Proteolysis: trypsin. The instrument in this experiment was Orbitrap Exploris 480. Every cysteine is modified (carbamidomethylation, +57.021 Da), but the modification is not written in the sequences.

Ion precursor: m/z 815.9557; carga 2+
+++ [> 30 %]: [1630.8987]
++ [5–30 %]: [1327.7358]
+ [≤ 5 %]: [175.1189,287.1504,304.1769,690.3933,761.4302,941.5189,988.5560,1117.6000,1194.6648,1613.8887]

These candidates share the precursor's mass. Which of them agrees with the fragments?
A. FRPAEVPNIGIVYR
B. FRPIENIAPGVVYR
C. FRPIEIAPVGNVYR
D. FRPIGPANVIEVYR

Candidate B. b and y ions matched to peaks: 4 for A, 9 for B, 6 for C and 5 for D.

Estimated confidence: 99%
Peak annotations:
p 1630.8987
y12 1327.7358
b2-NH3 287.1504
b8 941.5189
b2 304.1769
y9 988.5560
y10 1117.6000
y7 761.4302
y1 175.1189
b11 1194.6648
y6 690.3933